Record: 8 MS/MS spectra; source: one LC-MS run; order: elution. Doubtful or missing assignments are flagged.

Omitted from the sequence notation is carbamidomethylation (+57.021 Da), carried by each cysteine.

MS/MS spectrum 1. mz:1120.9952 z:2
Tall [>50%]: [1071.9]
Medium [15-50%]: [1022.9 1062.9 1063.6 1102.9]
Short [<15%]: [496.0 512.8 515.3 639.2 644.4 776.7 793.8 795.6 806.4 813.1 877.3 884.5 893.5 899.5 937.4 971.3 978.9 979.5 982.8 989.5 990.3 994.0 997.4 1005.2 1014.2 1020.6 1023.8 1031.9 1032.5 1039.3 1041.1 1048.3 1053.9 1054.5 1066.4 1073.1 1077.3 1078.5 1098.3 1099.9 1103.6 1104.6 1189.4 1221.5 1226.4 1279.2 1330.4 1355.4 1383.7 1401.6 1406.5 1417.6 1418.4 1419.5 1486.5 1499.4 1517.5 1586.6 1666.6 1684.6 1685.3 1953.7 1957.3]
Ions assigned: y5 (639.2) | y6 +S[Phospho] (806.4) | y9 +PSS (1077.3) | y14 (1684.6) | b9 (997.4) | y10-H2O (1226.4) | y13-H3PO4 (1499.4) | y14-H3PO4 (1586.6) | y14-H2O (1666.6) | b10-H3PO4 (1066.4) | b12-H2O (1330.4) | b13-H2O (1417.6) | prec-H3PO4++ (1071.9) | y9 isotope (1078.5) | b13-H2O isotope (1418.4)
Matches:
1. MLQAISPKQS[Phospho]PSSS[Phospho]PTHER, probability 0.65
2. MLQAISPKQS[Phospho]PSS[Phospho]SPTHER, probability 0.05
3. MLQAISPKQS[Phospho]PS[Phospho]SSPTHER, probability 0.05
The site of the modification is ambiguous.

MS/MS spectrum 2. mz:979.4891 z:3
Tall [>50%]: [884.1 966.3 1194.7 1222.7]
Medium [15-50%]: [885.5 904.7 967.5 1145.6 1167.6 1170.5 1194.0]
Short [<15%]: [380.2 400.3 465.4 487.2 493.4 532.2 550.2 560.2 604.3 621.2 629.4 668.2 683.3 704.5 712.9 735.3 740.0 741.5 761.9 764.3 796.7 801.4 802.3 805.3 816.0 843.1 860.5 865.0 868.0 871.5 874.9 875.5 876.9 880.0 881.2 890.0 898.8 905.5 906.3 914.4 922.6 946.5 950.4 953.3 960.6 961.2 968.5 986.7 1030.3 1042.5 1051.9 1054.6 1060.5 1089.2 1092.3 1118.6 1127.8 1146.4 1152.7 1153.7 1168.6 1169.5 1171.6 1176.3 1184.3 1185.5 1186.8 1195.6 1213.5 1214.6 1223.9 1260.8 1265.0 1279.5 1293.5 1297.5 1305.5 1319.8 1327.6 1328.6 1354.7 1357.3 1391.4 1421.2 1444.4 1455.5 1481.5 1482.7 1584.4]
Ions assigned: no ion series assigned
Matches: unidentified

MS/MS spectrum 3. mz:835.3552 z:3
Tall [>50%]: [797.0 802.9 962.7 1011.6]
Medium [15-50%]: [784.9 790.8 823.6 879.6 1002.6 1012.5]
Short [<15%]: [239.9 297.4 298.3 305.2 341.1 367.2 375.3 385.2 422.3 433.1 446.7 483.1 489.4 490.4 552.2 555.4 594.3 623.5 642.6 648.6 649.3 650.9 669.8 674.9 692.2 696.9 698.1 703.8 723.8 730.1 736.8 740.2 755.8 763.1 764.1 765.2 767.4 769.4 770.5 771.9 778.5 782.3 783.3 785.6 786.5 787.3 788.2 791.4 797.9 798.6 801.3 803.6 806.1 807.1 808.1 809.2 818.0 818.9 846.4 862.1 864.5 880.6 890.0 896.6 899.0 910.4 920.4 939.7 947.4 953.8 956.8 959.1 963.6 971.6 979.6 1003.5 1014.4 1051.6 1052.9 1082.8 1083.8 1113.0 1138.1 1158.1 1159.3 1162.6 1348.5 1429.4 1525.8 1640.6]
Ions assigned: y7 (864.5) | y7++ (433.1) | y8 +D (979.6) | y10++ +HE (623.5) | y15++ (879.6) | y17++ +PS[Phospho] (1011.6) | y17+++ (674.9) | b4 (483.1) | b14 (1640.6) | y7-H2O (846.4) | y17-H2O++ (1002.6) | y18-H3PO4++ (1052.9) | b4-H3PO4 (385.2) | b6-H3PO4 (649.3) | y16++ or y17-H3PO4++ (962.7) | prec-H3PO4+++ (802.9)
Matches:
1. LSTT[Phospho]PS[Phospho]PTNSLHEDGVDDFRR, probability 0.50
2. LS[Phospho]TTPS[Phospho]PTNSLHEDGVDDFRR, probability 0.30
3. LST[Phospho]TPS[Phospho]PTNSLHEDGVDDFRR, probability 0.10
The site of the modification is ambiguous.
Species: Mus musculus

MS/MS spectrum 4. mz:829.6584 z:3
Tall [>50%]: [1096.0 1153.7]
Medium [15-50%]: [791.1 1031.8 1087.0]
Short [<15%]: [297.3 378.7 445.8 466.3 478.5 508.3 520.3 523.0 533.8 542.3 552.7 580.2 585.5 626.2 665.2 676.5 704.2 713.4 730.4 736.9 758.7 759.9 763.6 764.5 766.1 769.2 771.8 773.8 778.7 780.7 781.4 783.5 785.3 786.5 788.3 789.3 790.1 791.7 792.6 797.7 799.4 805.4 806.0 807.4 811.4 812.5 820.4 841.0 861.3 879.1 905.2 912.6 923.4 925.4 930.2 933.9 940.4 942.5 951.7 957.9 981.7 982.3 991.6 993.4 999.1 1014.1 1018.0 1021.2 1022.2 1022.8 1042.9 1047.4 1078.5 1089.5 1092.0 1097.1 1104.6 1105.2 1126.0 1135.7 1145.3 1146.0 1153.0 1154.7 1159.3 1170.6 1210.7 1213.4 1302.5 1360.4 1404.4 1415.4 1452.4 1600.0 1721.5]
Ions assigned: y6 (807.4) | b5 (585.5) | b6 +Q (713.4) | b10 (1170.6) | b13++ +S[Phospho]DL (783.5) | b17++ (1031.8) | b18++ +E (1096.0) | b19++ +D (1153.7) | b14-H3PO4++ (791.7) | b18-H2O++ (1087.0) | b19-H3PO4++ (1104.6) | b17-H2O++ or b17-NH3++ (1022.8)
Matches:
1. KQSQIQNQQSS[Phospho]DLDS[Phospho]DVEDY, probability 0.80
2. KQSQIQNQQS[Phospho]SDLDS[Phospho]DVEDY, probability 0.20
The site of the modification is ambiguous.
Species: Mus musculus

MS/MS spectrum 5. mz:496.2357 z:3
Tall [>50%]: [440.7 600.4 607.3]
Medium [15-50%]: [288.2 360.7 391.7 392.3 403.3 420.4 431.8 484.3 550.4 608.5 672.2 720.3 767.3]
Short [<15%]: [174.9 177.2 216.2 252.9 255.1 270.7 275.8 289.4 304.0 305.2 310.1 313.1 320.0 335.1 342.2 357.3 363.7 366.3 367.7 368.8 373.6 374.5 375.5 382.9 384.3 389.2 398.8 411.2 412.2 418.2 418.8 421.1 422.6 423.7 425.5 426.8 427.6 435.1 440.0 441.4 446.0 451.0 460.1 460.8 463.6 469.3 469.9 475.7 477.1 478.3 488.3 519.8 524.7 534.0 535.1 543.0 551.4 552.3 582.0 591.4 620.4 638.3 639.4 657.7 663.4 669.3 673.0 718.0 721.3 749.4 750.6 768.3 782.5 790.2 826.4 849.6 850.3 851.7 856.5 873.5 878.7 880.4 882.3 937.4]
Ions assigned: y2 +LR (288.2) | y3 +D (403.3) | y4 +F (550.4) | y5 +G (607.3) | y6 +L (720.3) | y6++ (360.7) | y8++ +TE (475.7) | y11++ +KS[Phospho]P (672.2) | b6 (638.3) | b7 +E (767.3) | b7++ (384.3) | b8 +L (880.4) | b8++ (440.7) | b9 +G (937.4) | b9++ (469.3) | b11++ +FD (600.4) | b6-H3PO4++ (270.7) | b7-H3PO4 (669.3) | b7-H3PO4++ (335.1) | b8-H3PO4++ (391.7) | b8-H2O++ (431.8) | b9-H3PO4++ (420.4) | b9-H2O++ (460.1) | b11-H2O++ (591.4) | y5 isotope (608.5) | y6 isotope (721.3) | b7 isotope (768.3)
Matches:
1. GSKS[Phospho]PTELGFDLR, probability 0.75
2. GS[Phospho]KSPTELGFDLR, probability 0.20
The site of the modification is ambiguous.
Species: Mus musculus

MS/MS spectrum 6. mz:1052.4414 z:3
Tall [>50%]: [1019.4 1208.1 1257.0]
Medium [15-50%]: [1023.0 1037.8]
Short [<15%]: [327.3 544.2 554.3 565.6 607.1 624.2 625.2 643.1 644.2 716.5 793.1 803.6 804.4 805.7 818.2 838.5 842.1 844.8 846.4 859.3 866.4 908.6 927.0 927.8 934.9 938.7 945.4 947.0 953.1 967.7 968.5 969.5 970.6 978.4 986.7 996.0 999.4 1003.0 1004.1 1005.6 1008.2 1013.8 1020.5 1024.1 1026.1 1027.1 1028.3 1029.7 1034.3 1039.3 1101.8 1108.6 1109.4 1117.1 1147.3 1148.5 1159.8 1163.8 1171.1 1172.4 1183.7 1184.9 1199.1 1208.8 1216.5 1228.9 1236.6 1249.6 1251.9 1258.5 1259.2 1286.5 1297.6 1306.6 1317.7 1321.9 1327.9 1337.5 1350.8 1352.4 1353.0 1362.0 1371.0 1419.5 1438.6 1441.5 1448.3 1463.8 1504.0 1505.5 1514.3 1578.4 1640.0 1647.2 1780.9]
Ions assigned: y11 (1317.7) | y18++ (1003.0) | y21++ +S[Phospho]ED (1208.8) | y22++ +P (1257.0) | y23++ +V (1306.6) | b5 (544.2) | b12 (1337.5) | y24-H2O++ (1362.0) | y27-H2O+++ (1023.0) | b6-H2O (625.2) | b26++ or b13-H2O (1448.3) | prec-H3PO4+++ (1019.4)
Matches:
1. ATIEEVPS[Phospho]EDEGEDAADGVEDLDHYELK, probability 0.90
Precursor mass error: -0.1 ppm
Species: Mus musculus
Order not shown by the fragments: A1-E5, S8-D10, E11-G12, E13-D17, G18-K28

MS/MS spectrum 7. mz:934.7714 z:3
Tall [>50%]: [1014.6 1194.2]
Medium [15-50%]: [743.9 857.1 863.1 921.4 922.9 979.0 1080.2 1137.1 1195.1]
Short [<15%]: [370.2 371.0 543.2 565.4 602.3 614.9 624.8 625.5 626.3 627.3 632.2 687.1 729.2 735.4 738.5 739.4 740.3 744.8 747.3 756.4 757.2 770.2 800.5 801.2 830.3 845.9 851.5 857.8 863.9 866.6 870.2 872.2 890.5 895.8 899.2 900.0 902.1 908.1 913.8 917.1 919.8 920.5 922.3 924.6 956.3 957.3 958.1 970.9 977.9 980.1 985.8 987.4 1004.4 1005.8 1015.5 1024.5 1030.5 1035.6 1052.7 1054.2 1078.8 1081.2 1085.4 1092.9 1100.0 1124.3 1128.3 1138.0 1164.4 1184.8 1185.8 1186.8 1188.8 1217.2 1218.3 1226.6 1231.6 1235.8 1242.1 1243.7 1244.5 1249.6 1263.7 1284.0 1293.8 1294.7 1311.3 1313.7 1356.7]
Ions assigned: no ion series assigned
Matches: no reliable match

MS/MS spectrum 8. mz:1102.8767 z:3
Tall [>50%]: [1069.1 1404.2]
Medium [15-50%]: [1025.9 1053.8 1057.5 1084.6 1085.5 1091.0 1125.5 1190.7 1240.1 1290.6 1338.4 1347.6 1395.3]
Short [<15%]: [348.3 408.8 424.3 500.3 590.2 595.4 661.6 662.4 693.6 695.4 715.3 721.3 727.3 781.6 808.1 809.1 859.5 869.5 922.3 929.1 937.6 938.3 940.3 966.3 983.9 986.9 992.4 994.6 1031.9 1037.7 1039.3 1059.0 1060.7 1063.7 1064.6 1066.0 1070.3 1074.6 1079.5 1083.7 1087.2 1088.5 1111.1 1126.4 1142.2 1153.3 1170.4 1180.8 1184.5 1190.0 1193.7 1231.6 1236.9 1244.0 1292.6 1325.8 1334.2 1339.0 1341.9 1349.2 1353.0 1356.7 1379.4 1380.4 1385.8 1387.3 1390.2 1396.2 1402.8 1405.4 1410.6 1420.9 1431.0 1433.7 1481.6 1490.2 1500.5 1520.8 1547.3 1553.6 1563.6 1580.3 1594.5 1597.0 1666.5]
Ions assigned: y18++ (1069.1) | y19++ +I (1125.5) | y20++ +Q (1190.0) | y21++ +T (1240.1) | y22++ +T (1290.6) | y23++ +N (1347.6) | y24++ +L (1404.2) | y26++ +TA (1490.2) | y27++ +N (1547.3) | y27+++ (1031.9) | y28++ +V (1597.0) | b5 (500.3) | b7 +LN (727.3) | b10 +TTQ (1057.5) | b20++ (1087.2) | y20-H2O++ (1180.8) | y27-H2O+++ (1025.9)
Matches:
1. NVNTALNTTQIPSSIEDIFNDDRCINITK, probability 0.90
Precursor mass error: -3.5 ppm
Species: Mus musculus
Order not shown by the fragments: T4-A5, P12-N20, D21-K29

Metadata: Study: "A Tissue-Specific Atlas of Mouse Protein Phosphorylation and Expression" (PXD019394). Sample from Mus musculus. Conditions of this sample: run type: fraction series; material: testis; extract: phosphopeptides, SCX-IMAC enrichment; fraction: 9. Digestion was done with trypsin. MS/MS on LTQ Orbitrap, fragmentation by CID. Expect fragment mass errors of up to 0.5 m/z.